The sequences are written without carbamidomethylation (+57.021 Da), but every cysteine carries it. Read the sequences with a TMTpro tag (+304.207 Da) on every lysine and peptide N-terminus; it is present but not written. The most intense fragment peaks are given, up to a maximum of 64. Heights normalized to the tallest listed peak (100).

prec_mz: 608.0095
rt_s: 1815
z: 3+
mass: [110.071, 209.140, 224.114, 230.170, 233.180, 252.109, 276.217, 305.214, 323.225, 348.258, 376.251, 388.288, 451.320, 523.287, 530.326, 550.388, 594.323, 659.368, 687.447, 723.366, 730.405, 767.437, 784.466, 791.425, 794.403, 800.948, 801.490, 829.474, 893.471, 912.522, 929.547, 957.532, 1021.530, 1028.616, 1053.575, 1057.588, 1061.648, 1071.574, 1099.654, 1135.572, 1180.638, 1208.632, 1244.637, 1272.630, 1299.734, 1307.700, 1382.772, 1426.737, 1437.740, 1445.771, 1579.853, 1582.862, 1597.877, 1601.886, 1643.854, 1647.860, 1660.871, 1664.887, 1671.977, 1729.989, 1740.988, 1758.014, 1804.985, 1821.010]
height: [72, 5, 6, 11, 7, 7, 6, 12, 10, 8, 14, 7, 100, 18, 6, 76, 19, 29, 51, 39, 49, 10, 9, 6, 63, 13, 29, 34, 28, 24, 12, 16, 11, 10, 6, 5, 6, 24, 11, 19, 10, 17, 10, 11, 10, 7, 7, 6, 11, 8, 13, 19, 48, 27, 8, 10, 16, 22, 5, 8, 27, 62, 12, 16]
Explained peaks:
ion	m/z
y1	451.320
y2	550.388
y3	687.447
y4	801.490
y5	929.547
y6	1028.616
y7	1099.654
y9	1299.734
b1	376.251
b2	523.287
b3	594.323
b4	723.366
b5	794.403
b6	893.471
b7	1021.530
b8	1135.572
b9	1272.630
y4-NH3	784.466
y5-NH3	912.522
y10-CH4SO	1382.772
b3-CH4SO	530.326
b4-CH4SO	659.368
b5-CH4SO	730.405
b6-CH4SO	829.474
b7-CH4SO	957.532
b8-CH4SO	1071.574
b9-CH4SO	1208.632
b10-CH4SO	1307.700
a1	348.258
a9	1244.637
int(NH-CO)	224.114
int(NH)	252.109
H immonium	110.071
tag ion	305.214
Proposed peptides:
- AM[Oxidation]AEAVQNHVK (99%)
Error: +0.1 ppm
Cleavages seen: 10 of 10
Stretches of unproven order: none

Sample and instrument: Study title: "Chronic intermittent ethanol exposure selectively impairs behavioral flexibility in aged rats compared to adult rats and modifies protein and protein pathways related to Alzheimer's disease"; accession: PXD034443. Source species: Rattus norvegicus. Conditions of this sample: material: hippocampus; time: aged (70 weeks old at start); tmt mix: ethanol gavage and water gavage rats; fraction: 23. The peptides come from proteins digested with trypsin. Instrument of acquisition: Q Exactive HF.